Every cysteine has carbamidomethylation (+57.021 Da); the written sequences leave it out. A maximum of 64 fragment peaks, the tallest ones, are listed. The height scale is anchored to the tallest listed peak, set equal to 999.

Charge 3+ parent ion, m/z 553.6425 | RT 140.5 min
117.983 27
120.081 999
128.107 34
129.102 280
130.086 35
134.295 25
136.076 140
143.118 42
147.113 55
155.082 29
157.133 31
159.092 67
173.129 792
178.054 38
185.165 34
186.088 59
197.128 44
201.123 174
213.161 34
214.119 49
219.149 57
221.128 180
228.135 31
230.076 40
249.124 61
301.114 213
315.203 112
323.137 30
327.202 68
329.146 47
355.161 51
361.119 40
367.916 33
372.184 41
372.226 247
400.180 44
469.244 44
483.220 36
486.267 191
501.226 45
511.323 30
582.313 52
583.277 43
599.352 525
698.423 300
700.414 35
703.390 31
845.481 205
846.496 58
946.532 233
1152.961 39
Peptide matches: {"SIANDVITFVLNGPAK": "99%"}
PTMs: none
Precursor mass error: +1.1 ppm
Backbone bonds with an ion: 10 of 15
Protein match: Carboxypeptidase Q (NEMVEDRAFT_v1g186283, A7S6G6)
Residues: 56-71
Assigned peaks:
117.983 27 ?
120.081 999 F immonium
128.107 34 ?
129.102 280 y1-H2O
130.086 35 y1-NH3
134.295 25 ?
136.076 140 ?
143.118 42 ?
147.113 55 y1
155.082 29 internal GP
157.133 31 ?
159.092 67 ?
173.129 792 a2
178.054 38 ?
185.165 34 internal VI-CO
186.088 59 internal AN
197.128 44 ?
201.123 174 b2
213.161 34 internal VI
214.119 49 ?
219.149 57 ?
221.128 180 internal TF-CO
228.135 31 internal LN
230.076 40 internal ND
249.124 61 internal TF
301.114 213 internal AND
315.203 112 y3
323.137 30 ?
327.202 68 internal VLN
329.146 47 internal NDV
355.161 51 ?
361.119 40 ?
367.916 33 ?
372.184 41 ?
372.226 247 y4
400.180 44 internal ANDV
469.244 44 y5-NH3
483.220 36 b5-H2O
486.267 191 y5
501.226 45 b5
511.323 30 ?
582.313 52 ?
583.277 43 b6-NH3
599.352 525 y6
698.423 300 y7
700.414 35 ?
703.390 31 ?
845.481 205 y8
846.496 58 ?
946.532 233 y9
1152.961 39 ?

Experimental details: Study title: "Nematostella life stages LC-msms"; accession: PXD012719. Species of origin: Nematostella vectensis. Enzyme: trypsin. Measured on Q Exactive (HCD).